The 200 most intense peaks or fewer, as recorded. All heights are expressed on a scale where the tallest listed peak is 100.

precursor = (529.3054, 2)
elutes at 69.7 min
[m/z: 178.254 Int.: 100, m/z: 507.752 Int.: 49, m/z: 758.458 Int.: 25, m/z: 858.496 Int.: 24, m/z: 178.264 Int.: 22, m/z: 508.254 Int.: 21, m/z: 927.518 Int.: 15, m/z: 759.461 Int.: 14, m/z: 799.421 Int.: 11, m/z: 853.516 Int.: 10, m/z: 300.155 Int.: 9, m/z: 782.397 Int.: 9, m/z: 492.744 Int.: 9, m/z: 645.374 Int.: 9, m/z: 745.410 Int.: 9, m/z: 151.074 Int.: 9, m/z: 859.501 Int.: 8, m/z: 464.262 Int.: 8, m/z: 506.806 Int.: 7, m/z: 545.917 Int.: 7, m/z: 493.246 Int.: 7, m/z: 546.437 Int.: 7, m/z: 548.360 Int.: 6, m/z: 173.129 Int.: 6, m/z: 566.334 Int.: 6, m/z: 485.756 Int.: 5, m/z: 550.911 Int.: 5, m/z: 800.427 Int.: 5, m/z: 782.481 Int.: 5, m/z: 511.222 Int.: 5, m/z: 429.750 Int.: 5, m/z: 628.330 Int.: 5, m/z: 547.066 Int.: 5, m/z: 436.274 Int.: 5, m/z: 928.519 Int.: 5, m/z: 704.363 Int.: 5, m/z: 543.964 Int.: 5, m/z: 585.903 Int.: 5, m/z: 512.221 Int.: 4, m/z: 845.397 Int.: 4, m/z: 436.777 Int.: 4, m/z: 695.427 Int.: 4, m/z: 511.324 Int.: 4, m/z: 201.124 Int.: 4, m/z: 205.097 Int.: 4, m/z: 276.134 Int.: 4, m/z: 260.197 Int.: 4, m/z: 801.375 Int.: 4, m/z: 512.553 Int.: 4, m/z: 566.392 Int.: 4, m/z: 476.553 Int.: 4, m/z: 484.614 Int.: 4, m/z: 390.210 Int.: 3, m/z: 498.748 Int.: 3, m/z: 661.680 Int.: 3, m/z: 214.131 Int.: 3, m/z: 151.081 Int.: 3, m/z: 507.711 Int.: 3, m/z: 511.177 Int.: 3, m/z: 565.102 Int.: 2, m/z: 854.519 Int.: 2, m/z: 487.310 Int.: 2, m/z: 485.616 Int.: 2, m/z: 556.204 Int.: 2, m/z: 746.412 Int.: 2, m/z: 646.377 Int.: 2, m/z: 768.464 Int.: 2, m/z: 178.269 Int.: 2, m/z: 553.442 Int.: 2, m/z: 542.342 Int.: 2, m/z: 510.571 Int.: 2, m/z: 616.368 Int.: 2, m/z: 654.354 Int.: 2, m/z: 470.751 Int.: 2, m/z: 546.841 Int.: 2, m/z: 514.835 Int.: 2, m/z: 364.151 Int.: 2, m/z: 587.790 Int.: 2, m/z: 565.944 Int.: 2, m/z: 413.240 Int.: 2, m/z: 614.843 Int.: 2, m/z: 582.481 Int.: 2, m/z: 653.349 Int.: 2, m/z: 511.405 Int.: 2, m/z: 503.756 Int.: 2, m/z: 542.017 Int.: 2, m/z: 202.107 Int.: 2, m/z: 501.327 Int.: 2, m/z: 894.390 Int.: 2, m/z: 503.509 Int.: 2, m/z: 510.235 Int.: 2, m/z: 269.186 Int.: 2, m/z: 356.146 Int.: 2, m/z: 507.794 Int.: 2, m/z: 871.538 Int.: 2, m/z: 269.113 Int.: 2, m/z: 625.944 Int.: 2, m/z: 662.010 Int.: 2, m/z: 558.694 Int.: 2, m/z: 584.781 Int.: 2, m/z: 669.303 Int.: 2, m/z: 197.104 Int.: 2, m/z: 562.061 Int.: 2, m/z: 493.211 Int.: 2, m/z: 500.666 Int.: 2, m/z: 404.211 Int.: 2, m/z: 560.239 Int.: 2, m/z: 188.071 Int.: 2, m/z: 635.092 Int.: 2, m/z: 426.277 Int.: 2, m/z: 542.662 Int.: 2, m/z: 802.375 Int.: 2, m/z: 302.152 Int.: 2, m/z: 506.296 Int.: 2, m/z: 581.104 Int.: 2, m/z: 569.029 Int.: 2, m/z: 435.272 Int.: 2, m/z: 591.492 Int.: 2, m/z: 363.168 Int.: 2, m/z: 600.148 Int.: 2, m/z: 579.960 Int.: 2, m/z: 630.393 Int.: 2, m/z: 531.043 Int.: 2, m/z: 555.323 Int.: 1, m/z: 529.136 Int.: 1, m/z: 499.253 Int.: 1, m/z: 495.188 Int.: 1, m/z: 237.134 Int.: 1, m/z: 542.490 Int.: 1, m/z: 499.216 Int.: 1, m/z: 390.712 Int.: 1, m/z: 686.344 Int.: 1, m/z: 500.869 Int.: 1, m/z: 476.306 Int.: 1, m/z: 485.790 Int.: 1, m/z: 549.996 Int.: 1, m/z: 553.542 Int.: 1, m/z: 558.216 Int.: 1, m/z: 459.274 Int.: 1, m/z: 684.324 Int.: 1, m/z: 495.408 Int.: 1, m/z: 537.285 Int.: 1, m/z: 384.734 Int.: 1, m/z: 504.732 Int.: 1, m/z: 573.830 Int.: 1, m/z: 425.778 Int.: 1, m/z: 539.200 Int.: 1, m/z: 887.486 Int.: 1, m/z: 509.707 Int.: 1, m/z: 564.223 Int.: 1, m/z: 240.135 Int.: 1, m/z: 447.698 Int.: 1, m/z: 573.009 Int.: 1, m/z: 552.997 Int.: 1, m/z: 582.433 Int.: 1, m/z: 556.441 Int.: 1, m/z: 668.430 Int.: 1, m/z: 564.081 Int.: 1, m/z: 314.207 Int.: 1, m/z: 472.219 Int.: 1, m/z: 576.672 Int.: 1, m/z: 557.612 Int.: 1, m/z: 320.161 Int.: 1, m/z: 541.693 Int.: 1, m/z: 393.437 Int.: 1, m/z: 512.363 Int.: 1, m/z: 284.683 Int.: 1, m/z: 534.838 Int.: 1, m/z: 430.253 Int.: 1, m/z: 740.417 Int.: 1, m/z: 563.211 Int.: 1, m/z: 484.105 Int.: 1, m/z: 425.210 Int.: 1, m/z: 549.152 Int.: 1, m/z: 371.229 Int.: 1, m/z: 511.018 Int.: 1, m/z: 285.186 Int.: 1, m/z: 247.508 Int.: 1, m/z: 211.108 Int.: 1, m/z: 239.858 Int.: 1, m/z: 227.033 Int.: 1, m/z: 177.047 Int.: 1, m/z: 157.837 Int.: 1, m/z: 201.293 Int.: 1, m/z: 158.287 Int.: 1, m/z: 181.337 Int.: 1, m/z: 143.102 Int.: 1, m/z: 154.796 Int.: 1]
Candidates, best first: {"DAIIKIQAW": "probable"}
Modifications: none; Calculated monoisotopic mass: 1056.5968 Da; Mass error: -0.5 ppm; Intensity explained: 13%; Bond coverage: 5 of 8; From protein: Ras GTPase-activating-like protein IQGAP3 (IQGAP3, Q86VI3); Protein positions: 792-800; Stretches of unproven order: D1-A2, K5-Q7
Peak labels: y1+ = 205.10, y2+ = 276.13, b3+ = 300.16, b4+ = 413.24, y7++ = 436.27, y7++ M+1 = 436.78, y5+ = 645.37, y5+ M+1 = 646.38, y6+ = 758.46, y6+ M+1 = 759.46, b7+ = 782.48, b8+ = 853.52, b8+ M+1 = 854.52, y7+ = 871.54

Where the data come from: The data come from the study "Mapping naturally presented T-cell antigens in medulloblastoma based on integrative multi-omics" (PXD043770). The sample comes from Homo sapiens. Experimental condition: material: brain tumor tissue; clinical group: medulloblastoma; extract: HLA class I immunoprecipitation (W6/32). Peptides analyzed as is, no protease digest. Fragmentation: CID; instrument: Orbitrap Fusion Lumos.